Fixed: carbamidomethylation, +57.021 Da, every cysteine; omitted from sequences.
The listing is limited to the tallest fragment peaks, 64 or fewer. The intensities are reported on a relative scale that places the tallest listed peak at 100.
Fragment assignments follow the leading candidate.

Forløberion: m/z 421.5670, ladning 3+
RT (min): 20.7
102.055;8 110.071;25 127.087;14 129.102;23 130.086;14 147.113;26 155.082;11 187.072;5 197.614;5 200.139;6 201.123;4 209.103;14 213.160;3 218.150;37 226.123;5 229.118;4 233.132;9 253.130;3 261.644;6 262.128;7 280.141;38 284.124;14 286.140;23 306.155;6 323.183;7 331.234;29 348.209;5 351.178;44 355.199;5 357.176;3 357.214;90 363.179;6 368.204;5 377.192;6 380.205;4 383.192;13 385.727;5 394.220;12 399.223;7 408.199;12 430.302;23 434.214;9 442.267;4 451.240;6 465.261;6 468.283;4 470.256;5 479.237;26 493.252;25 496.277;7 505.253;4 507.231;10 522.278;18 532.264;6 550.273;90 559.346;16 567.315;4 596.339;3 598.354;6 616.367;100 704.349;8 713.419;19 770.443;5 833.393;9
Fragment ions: 147.113 is y1, 218.150 is y2, 331.234 is y3, 430.302 is y4, 559.346 is y5, 616.367 is y6, 713.419 is y7, 357.214 is y7 2+, 770.443 is y8, 385.727 is y8 2+, 280.141 is b3, 351.178 is b4, 493.252 is b6, 550.273 is b7, 704.349 is b9, 833.393 is b10, 129.102 is y1-H2O, 130.086 is y1-NH3, 200.139 is y2-H2O, 201.123 is y2-NH3, 598.354 is y6-H2O, 348.209 is y7-H2O 2+, 262.128 is b3-H2O, 532.264 is b7-H2O, 323.183 is a4, 465.261 is a6, 522.278 is a7, 127.087 is int(GP-CO), 155.082 is int(GP), 187.072 is int(GE), 209.103 is int(AH), 213.160 is int(VL), 226.123 is int(AGP), 229.118 is int(EV), 284.124 is int(PGE), 286.140 is int(GEV), 383.192 is int(PGEV), 399.223 is int(GEVL), 496.277 is int(PGEVL), 567.315 is int(PGEVLA), 102.055 is E immonium, 110.071 is H immonium
Candidates, best first:
* AAHAAAGPGEVLAK, 99%
Mods: none | Chemical formula: C55H91N17O17 | Theoretical neutral mass: 1261.6779 Da | Intensity explained: 85% | Bond coverage: 10 of 13 | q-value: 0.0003

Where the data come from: For these measurements the instrument was Orbitrap Fusion ETD and fragmentation was done by HCD. Source: synthetic peptides.